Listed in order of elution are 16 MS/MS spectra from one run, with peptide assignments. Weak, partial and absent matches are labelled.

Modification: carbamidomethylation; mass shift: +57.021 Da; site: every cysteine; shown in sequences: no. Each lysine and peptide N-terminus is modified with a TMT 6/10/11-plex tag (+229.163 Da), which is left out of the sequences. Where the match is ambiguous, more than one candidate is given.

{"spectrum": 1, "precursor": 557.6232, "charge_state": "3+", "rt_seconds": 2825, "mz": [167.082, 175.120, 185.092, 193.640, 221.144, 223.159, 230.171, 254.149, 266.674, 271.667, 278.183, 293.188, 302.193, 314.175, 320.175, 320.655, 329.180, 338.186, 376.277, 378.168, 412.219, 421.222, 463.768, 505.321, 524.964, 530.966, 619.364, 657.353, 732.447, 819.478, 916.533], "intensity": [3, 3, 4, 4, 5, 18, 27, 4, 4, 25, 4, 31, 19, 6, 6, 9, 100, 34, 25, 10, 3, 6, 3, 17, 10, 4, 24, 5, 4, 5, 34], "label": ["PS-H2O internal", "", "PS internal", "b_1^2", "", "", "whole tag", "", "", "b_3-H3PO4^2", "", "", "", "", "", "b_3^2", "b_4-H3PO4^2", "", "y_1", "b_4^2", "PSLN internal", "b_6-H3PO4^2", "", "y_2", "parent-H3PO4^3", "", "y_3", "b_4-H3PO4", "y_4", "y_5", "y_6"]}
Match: RSS[Phospho]DPSLNEK, probability 60%; alternatively RS[Phospho]SDPSLNEK, probability 35%

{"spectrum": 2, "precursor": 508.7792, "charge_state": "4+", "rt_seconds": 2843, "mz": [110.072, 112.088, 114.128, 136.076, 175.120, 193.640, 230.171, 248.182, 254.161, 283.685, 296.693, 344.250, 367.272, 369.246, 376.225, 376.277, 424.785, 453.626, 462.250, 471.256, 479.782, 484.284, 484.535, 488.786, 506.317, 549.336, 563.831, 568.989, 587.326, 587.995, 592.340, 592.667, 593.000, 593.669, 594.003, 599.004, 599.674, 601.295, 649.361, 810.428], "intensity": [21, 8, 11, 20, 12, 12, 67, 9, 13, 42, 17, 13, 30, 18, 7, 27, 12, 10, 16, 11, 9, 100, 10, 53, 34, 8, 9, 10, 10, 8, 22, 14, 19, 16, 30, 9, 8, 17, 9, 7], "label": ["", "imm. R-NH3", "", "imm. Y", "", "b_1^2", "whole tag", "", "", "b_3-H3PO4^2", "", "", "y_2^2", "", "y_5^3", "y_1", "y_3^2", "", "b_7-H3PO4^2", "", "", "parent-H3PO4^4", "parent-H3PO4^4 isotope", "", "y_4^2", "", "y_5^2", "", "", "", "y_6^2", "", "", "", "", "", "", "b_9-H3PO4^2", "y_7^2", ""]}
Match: RPT[Phospho]ANGDYDKK, probability 99%
Precursor mass error: +5.8 ppm; Bonds covered: 8 of 10

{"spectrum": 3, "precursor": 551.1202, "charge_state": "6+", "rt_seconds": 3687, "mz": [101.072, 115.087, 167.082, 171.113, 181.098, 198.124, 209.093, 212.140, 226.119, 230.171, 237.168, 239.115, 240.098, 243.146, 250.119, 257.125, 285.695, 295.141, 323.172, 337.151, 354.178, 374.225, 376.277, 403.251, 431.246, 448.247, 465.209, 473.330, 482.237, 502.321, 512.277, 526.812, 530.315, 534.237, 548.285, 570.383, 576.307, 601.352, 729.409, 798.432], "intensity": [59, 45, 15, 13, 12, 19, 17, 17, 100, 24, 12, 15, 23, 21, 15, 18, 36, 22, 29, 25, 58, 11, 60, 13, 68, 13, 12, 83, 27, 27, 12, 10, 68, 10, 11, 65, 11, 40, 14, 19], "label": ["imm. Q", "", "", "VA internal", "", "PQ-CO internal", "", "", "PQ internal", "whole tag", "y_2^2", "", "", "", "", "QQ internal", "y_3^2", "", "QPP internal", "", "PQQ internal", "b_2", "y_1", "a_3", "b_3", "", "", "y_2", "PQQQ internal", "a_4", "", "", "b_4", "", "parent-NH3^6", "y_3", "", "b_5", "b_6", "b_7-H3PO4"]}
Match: GSGVAQS[Phospho]PQQQPQQQPPQPQQPTPPK, probability 90%
Precursor mass error: +3.6 ppm; Bonds covered: 8 of 25

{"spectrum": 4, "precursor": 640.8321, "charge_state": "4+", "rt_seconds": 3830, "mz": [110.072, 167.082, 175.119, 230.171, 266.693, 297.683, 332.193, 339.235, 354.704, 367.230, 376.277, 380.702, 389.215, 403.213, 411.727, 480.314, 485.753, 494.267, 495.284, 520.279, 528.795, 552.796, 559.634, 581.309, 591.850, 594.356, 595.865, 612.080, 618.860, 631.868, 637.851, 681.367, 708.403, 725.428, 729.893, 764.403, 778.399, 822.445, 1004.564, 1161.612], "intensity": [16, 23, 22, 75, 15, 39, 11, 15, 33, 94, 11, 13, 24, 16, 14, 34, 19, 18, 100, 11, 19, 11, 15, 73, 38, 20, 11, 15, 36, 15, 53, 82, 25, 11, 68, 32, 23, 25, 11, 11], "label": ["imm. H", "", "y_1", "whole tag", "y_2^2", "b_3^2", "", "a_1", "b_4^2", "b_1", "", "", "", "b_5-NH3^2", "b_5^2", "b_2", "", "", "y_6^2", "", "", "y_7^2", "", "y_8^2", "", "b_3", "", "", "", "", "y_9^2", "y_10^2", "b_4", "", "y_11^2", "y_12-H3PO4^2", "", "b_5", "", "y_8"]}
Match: HINNNLS[Phospho]PSLGDAQEEKR, probability 99%
Precursor mass error: +5.6 ppm; Bonds covered: 13 of 17

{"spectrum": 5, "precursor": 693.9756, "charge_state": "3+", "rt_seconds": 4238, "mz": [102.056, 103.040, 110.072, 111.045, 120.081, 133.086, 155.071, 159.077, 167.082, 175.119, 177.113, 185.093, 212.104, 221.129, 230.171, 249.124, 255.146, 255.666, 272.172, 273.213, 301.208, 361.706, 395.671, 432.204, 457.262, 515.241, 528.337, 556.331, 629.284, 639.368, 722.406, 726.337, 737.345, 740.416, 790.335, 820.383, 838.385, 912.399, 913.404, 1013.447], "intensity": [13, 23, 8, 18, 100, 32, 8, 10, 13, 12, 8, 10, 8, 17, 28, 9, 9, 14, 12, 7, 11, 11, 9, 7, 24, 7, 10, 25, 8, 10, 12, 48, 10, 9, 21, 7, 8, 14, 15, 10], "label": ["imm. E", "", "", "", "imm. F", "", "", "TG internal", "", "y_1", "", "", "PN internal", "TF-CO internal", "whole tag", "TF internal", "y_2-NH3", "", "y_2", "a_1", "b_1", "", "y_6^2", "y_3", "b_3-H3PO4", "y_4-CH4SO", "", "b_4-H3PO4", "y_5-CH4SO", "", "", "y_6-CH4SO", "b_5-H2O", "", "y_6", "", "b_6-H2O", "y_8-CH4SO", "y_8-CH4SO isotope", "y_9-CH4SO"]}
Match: ASS[Phospho]VTTFTGEPNM[Oxidation]CPR, probability 50%; alternatively AS[Phospho]SVTTFTGEPNM[Oxidation]CPR, probability 35%

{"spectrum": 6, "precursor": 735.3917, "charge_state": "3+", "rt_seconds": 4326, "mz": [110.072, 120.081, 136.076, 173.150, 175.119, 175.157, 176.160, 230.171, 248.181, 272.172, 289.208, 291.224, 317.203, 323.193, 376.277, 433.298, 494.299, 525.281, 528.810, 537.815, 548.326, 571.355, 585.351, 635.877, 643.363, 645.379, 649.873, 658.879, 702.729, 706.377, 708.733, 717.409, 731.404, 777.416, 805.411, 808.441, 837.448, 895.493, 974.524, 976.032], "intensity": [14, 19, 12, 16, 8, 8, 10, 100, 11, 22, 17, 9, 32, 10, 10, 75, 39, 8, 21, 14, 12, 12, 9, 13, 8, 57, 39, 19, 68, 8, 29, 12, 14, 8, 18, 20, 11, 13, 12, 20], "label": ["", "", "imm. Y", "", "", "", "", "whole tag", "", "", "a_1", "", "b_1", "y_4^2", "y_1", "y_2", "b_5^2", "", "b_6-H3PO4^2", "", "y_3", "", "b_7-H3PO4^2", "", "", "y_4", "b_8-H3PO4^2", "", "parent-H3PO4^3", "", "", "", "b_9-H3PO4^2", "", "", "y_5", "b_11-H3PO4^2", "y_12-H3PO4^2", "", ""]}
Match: SPTKDS[Phospho]LEYPDGK, probability 98%
Precursor mass error: +6.8 ppm; Bonds covered: 7 of 12

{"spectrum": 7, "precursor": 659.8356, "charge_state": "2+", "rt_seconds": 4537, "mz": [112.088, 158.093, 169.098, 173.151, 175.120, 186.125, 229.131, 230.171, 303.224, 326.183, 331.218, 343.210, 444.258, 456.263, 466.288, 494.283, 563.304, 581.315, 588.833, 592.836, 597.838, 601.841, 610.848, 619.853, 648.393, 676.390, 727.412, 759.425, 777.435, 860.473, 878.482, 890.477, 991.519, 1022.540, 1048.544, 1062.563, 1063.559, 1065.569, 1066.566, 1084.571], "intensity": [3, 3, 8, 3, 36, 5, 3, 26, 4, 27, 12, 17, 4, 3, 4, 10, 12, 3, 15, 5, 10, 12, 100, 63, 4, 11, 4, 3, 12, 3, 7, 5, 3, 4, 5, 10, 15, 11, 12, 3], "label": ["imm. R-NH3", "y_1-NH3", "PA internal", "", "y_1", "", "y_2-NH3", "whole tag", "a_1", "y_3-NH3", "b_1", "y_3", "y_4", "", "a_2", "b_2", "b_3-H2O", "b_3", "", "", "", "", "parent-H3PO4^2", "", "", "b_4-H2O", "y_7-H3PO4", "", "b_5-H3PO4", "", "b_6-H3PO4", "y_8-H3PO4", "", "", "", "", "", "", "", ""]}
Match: TYSLT[Phospho]TPAR, probability 55%; alternatively TYS[Phospho]LTTPAR, probability 40%

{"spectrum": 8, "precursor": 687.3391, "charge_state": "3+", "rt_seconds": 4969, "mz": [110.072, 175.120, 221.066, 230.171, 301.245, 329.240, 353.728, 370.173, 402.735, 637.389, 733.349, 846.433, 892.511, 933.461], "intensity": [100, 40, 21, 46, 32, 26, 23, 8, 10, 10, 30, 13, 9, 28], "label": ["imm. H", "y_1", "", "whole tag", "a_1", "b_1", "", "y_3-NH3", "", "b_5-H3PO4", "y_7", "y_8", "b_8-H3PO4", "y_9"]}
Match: VPAAS[Phospho]PSAHSISASTPDR, probability 80%; alternatively VPAASPS[Phospho]AHSISASTPDR, probability 10%

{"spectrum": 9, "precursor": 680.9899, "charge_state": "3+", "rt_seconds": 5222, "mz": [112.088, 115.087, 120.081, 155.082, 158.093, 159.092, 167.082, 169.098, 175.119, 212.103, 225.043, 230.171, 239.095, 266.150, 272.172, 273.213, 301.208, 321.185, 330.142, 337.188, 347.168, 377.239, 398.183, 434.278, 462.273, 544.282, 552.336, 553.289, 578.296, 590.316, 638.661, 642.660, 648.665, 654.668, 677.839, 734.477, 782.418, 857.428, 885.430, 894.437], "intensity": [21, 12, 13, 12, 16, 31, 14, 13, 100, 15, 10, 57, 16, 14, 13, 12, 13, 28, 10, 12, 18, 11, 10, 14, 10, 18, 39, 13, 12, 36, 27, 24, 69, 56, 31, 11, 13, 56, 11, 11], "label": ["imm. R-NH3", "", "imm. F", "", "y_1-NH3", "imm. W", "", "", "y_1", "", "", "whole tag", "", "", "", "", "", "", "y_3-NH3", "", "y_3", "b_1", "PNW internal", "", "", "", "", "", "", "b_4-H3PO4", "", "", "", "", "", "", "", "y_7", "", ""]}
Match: FGSS[Phospho]PQRDPNWIGDR, probability 65%; alternatively FGS[Phospho]SPQRDPNWIGDR, probability 25%

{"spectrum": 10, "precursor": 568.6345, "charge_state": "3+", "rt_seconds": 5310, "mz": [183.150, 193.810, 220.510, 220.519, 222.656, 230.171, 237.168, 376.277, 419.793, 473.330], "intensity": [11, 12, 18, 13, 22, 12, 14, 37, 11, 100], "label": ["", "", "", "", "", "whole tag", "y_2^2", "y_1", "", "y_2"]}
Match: TITVPVS[Phospho]GS[Phospho]PK, probability 30%; alternatively TIT[Phospho]VPVSGS[Phospho]PK, probability 15%; alternatively TIT[Phospho]VPVS[Phospho]GSPK, probability 5%; alternatively another sequence or form, probability 50%

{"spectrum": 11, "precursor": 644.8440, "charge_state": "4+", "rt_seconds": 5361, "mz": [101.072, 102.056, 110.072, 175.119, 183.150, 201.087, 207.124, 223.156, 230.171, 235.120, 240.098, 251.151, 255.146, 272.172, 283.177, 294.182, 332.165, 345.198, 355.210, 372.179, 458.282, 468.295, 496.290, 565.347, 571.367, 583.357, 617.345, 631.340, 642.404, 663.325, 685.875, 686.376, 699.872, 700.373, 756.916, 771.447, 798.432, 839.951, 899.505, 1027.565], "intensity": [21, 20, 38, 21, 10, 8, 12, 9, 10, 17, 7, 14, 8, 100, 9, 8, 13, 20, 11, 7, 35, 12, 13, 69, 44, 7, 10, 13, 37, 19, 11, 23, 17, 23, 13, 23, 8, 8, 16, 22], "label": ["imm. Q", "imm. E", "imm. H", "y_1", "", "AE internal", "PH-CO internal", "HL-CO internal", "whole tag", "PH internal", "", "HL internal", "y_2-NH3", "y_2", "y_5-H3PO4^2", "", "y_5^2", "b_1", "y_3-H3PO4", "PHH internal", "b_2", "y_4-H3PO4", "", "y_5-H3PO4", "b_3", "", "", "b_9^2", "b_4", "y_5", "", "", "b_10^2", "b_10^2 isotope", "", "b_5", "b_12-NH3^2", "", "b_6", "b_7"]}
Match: DLLAEQQPHHLTTTVPLT[Phospho]PR, probability 99%
Precursor mass error: +4.1 ppm; Bonds covered: 12 of 19

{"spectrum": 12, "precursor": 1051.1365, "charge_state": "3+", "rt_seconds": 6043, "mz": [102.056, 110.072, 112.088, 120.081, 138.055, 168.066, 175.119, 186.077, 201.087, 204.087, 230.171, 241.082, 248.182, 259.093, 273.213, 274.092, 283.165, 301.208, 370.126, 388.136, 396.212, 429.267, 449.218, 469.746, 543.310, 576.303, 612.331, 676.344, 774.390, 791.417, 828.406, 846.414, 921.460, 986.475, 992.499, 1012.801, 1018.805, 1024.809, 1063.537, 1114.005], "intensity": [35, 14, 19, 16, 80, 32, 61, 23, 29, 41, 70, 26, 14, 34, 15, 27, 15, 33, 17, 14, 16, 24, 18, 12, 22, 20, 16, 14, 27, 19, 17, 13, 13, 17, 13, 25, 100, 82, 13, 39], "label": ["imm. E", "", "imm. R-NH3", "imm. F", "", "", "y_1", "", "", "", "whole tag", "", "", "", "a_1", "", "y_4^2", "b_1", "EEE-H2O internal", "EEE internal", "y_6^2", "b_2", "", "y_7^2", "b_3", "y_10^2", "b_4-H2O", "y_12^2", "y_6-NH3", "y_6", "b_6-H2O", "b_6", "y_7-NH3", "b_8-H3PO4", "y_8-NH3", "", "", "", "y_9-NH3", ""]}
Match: AQNSTDS[Phospho]AAEEEEEAEAAAFPEAYRR, probability 70%; alternatively AQNS[Phospho]TDSAAEEEEEAEAAAFPEAYRR, probability 10%; alternatively another sequence or form, probability 20%

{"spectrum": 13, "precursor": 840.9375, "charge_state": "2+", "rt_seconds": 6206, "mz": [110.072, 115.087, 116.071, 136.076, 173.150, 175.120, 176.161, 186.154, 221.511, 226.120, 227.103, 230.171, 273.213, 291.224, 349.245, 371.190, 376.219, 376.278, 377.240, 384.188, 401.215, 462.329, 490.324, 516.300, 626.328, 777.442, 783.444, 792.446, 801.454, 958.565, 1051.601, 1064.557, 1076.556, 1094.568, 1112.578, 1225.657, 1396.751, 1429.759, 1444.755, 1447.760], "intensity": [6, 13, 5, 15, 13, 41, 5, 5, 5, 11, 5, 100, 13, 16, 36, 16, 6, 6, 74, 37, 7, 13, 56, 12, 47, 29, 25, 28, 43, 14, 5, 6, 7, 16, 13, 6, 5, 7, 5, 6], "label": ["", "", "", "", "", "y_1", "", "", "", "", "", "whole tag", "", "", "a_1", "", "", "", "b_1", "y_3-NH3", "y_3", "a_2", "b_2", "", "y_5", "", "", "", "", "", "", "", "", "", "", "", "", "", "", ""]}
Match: FLPISST[Phospho]PQPER, probability 40%; alternatively FLPIS[Phospho]STPQPER, probability 30%; alternatively FLPISS[Phospho]TPQPER, probability 15%

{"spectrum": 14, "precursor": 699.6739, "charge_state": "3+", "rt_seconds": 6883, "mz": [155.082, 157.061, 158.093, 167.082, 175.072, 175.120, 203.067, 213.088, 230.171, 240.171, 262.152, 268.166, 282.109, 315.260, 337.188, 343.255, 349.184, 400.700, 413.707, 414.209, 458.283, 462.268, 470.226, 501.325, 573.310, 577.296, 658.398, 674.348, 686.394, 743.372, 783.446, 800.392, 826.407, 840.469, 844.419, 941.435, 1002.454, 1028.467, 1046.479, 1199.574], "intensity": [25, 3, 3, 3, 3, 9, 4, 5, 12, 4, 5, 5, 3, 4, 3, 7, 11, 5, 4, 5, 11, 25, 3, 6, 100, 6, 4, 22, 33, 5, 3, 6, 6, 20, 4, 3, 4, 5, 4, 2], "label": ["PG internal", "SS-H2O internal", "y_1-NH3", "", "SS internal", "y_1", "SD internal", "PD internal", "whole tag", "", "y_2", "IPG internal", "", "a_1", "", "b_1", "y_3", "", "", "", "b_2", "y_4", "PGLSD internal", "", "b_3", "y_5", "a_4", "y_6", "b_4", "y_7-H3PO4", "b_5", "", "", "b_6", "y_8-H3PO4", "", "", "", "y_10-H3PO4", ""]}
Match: IDDIPGLSDTS[Phospho]PDLSSR, probability 95%
Precursor mass error: +5.8 ppm; Bonds covered: 12 of 16

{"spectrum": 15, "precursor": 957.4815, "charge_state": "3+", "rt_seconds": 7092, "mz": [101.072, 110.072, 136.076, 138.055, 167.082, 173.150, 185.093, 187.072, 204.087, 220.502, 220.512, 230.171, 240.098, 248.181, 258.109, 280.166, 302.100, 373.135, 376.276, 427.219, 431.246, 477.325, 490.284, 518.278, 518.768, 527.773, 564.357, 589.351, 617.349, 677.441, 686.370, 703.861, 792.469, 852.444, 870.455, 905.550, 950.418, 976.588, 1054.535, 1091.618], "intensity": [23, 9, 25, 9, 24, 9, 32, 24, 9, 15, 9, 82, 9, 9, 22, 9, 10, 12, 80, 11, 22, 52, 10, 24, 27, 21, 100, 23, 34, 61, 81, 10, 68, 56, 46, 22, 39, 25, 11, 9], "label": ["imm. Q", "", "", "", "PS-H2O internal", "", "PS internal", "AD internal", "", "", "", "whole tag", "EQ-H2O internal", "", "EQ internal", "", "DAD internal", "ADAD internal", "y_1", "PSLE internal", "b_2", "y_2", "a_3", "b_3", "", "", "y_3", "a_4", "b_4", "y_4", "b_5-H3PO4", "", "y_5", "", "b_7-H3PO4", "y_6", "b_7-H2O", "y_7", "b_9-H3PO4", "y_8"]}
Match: SNSVS[Phospho]PSPSLEQADADALDISTK, probability 95%
Precursor mass error: +7.9 ppm; Bonds covered: 11 of 22

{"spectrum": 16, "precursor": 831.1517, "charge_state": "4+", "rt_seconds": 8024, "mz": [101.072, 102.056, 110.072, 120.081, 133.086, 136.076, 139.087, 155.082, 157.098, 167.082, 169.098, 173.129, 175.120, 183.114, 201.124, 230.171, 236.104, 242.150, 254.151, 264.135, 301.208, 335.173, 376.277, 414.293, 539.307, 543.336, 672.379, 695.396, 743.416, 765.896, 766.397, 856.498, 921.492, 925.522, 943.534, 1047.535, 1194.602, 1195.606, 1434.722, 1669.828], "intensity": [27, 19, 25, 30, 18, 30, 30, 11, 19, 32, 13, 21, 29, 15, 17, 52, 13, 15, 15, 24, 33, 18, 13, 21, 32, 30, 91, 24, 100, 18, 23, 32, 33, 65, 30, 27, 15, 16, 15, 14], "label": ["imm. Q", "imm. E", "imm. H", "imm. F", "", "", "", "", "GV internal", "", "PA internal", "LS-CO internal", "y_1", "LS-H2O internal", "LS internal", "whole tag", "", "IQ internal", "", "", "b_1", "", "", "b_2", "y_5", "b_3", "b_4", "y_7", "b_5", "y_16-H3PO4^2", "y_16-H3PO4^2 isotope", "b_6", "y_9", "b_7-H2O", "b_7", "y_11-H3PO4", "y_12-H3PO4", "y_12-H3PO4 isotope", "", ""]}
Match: ALEEALSIQASPSS[Phospho]PPAAFGS[Phospho]PEGVGGHLR, probability 45%; alternatively ALEEALSIQAS[Phospho]PSSPPAAFGS[Phospho]PEGVGGHLR, probability 40%; alternatively ALEEALSIQASPS[Phospho]SPPAAFGS[Phospho]PEGVGGHLR, probability 5%

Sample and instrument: Species: Mus musculus. The sample: method: TMT labelled, phosphopeptide enrichment, LC-MS/MS. Protease for the digest: trypsin. How were the ions fragmented? By HCD.